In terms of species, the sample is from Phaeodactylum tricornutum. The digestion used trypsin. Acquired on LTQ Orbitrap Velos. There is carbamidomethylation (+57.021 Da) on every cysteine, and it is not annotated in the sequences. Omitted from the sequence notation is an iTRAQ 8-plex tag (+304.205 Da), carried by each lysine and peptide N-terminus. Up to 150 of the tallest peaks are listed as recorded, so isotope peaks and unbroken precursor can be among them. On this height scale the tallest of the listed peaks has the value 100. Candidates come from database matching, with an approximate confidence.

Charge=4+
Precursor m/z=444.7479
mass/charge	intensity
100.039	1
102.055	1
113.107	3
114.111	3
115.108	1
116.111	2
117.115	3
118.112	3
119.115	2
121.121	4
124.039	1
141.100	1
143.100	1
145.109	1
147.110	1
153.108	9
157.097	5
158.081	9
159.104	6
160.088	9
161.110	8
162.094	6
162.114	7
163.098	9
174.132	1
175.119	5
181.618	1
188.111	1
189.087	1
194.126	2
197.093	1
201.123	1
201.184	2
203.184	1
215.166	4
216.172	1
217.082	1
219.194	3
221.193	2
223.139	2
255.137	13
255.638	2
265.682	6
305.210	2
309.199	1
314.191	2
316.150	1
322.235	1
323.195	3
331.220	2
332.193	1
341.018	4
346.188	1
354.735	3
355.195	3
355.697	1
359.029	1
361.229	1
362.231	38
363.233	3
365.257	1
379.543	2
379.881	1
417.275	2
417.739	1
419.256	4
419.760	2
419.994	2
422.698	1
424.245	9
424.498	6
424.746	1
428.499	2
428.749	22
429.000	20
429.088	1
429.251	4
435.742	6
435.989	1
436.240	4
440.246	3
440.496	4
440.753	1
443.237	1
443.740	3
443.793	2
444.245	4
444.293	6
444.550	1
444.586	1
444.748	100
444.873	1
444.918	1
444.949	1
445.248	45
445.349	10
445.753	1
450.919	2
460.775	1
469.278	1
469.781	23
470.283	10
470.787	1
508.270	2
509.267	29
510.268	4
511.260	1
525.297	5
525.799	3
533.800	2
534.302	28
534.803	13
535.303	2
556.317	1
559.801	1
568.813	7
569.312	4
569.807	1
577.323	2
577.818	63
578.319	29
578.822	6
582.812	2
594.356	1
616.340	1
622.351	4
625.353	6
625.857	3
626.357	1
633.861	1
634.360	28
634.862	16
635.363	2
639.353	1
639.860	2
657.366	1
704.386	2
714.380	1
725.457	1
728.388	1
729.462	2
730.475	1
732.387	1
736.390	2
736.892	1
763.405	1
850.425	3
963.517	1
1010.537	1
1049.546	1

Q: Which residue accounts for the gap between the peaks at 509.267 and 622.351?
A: With a residue mass of 113.084, leucine or isoleucine (L/I) matches the gap of 113.084.

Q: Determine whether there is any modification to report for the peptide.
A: Yes. On the peptide: oxidation on M2.

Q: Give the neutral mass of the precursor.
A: 1774.962 Da, calculated as (m/z − 1.00728) × 4.

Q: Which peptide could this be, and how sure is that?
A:
  GM(+15.99)LSETETKR, probability 99%

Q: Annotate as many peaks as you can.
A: 444.748 [prec^4], 577.818 [y7^2], 362.231 [b1], 509.267 [b2], 578.319 [y7^2+i], 534.302 [y6^2], 634.360 [y8^2], 469.781 [y5^2], 428.749 [prec-CH4SO^4], 429.000 [prec-CH4SO^4+i], 634.862 [y8^2+i], 534.803 [y6^2+i], 470.283 [y5^2+i], 568.813 [y7-H2O^2], 625.353 [y8-H2O^2], 578.822 [y7^2+2i], 525.297 [y6-H2O^2], 175.119 [y1], 569.312 [y7-H2O^2+i], 429.251 [prec-CH4SO^4+2i], 510.268 [b2+i], 440.496 [prec-NH3^4], 622.351 [b3], 121.121 [tag reporter], 419.256 [y4^2], 625.857 [y8-H2O^2+i], 117.115 [tag reporter], 114.111 [tag reporter], 118.112 [tag reporter], 113.107 [tag reporter], 354.735 [y3^2], 363.233 [b1+i], 525.799 [y6-H2O^2+i], 440.246 [prec-H2O^4], 635.363 [y8^2+2i], 119.115 [tag reporter], 535.303 [y6^2+2i], 305.210 [intact tag], 116.111 [tag reporter], 419.760 [y4^2+i], 460.775 [y5-H2O^2], 217.082 [int. SE], 115.108 [tag reporter], 201.123 [int. LS], 189.087 [int. SE-CO], 626.357 [y8-H2O^2+2i], 102.055 [immonium E], 470.787 [y5^2+2i], 594.356 [a3]

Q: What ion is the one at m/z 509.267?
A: The peak at m/z 509.267 is the ion b2, which here means the first 2 residues (GM), charge 1+.